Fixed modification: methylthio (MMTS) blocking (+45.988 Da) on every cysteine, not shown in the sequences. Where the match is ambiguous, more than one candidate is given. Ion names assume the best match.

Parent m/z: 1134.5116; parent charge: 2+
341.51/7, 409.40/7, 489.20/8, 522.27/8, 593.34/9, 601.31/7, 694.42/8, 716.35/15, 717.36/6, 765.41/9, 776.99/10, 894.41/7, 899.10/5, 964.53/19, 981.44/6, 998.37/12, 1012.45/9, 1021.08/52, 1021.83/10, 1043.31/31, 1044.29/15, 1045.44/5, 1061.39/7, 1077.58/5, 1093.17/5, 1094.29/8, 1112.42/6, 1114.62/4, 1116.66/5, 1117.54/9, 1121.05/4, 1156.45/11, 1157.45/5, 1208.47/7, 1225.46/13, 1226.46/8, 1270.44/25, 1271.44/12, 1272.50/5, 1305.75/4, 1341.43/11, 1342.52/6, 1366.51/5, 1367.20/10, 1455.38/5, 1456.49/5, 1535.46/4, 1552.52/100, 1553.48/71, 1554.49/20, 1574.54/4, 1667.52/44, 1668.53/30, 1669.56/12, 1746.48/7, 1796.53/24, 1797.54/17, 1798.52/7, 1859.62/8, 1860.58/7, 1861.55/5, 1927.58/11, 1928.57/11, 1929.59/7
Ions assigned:
y4: 522.27
y5 +A: 593.34
y6 +T: 694.42
y7 +A: 765.41
y8 +E: 894.41
y9 +C: 1043.31
y10 +I: 1156.45
y11 +N: 1270.44
y12 +A: 1341.43
y13 +N: 1455.38
y14 +P: 1552.52
y14(2+): 776.99
y15 +D: 1667.52
y16 +E: 1796.53
y17 +M: 1927.58
y17(2+): 964.53
y18(2+) +L: 1021.08
y19(2+) +I: 1077.58
b5: 601.31
b6 +D: 716.35
b9 +PNA: 998.37
b10 +N: 1112.42
b11 +I: 1225.46
b14 +CEA: 1574.54
b16 +TA: 1746.48
b17 +L: 1859.62
y14-NH3: 1535.46
b9-NH3: 981.44
b10-H2O: 1094.29
b11-NH3: 1208.47
b6 M+1: 717.36
y9 M+1: 1044.29
y10 M+1: 1157.45
b11 M+1: 1226.46
y11 M+1: 1271.44
y12 M+1: 1342.52
y13 M+1: 1456.49
y14 M+1: 1553.48
y15 M+1: 1668.53
y16 M+1: 1797.54
b17 M+1: 1860.58
y17 M+1: 1928.57
First choice: NILMEDPNANICEATALCLK
Certainty: 99%
PTMs: only the fixed ones; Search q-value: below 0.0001

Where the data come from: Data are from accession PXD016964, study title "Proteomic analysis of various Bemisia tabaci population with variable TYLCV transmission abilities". The biological source of the sample is Bemisia tabaci. Recorded for this sample: material: whole adult insects; medium: cotton seedlings. Digested with trypsin. Analysis was carried out on LTQ Orbitrap Velos. Low-resolution MS/MS; allow 0.5 m/z on fragment masses.